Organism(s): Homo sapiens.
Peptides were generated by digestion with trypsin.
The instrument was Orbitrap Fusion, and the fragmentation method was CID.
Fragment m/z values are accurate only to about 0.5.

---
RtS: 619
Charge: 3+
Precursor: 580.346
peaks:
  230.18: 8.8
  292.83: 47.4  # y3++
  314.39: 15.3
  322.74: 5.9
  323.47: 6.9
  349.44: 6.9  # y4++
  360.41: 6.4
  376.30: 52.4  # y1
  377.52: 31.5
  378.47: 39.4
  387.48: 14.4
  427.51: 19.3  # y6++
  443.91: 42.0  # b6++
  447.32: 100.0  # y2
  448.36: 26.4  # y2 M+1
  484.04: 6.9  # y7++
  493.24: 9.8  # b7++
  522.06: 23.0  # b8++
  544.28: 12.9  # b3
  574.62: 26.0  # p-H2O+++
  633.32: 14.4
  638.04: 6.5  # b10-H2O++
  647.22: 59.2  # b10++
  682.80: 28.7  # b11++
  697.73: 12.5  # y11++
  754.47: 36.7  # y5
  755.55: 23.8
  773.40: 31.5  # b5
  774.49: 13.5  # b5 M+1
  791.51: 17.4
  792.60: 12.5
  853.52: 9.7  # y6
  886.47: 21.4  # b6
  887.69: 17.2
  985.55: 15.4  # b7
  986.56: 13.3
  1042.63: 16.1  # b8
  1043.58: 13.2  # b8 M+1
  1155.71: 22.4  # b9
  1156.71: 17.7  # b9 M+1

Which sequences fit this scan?
[TMT6plex]-DAQTQLVGLHAK[TMT6plex]
Confidence: 99%
Alternative assignments: -

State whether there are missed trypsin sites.
None present.

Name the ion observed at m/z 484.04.
What appears at m/z 484.04 is y7++, namely the last 7 residues (LVGLHAK), charge 2+.

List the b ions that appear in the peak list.
b3, b5, b6, b7, b8, b9, b10 and b11.

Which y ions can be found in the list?
y1, y2, y3, y4, y5, y6, y7 and y11.